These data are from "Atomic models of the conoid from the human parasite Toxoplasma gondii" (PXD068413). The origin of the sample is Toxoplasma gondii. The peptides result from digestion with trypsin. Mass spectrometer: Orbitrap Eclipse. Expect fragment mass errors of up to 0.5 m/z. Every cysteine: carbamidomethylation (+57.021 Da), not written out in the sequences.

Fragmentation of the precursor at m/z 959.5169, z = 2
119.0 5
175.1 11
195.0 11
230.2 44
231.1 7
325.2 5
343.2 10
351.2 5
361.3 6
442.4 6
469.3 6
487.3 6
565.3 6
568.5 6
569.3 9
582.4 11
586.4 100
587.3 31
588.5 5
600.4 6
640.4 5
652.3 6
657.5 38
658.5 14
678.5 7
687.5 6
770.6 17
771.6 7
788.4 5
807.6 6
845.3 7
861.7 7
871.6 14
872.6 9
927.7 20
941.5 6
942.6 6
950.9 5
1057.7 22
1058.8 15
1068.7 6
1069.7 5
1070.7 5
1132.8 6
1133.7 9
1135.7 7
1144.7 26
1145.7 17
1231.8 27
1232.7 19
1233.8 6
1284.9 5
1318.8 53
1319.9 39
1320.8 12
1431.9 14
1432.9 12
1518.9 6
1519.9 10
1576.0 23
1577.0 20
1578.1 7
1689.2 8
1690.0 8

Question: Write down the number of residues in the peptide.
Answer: Its length is 20 residues.

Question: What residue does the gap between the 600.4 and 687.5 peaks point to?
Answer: The step is 87.1; serine (S) has residue mass 87.0 and matches it.

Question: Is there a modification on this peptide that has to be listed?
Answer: No reportable modification.

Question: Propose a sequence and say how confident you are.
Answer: TQLGSLSSSVSTLAPGASVR [very strong]

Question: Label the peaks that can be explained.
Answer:
| m/z | ion |
|---|---|
| 175.1 | y1 |
| 230.2 | b2 |
| 325.2 | b3-H2O |
| 343.2 | b3 |
| 361.3 | y3 |
| 469.3 | b5-H2O |
| 487.3 | b5 |
| 568.5 | y6-H2O |
| 569.3 | y6-NH3 |
| 582.4 | b6-H2O |
| 586.4 | y6 |
| 587.3 | y6 isotope |
| 600.4 | b6 |
| 640.4 | y7-NH3 |
| 657.5 | y7 |
| 658.5 | y7 isotope |
| 687.5 | b7 |
| 770.6 | y8 |
| 771.6 | y8 isotope |
| 788.4 | y17^2+ |
| 845.3 | y18^2+ |
| 861.7 | b9 |
| 871.6 | y9 |
| 872.6 | y9 isotope |
| 941.5 | y10-NH3 |
| 1057.7 | y11 |
| 1058.8 | y11 isotope |
| 1144.7 | y12 |
| 1145.7 | y12 isotope |
| 1231.8 | y13 |
| 1232.7 | y13 isotope |
| 1318.8 | y14 |
| 1319.9 | y14 isotope |
| 1431.9 | y15 |
| 1432.9 | y15 isotope |
| 1518.9 | y16 |
| 1576.0 | y17 |
| 1577.0 | y17 isotope |

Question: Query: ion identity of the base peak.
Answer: Assignment for m/z 586.4: y6, i.e. the last 6 residues (PGASVR), charge 1+.

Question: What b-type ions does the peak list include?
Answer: b2, b3, b5, b6, b7 and b9.

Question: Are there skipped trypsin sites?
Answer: None.

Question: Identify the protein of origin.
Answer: Transmembrane protein (TGME49_233220, S8F2E2), residues 1195 to 1214.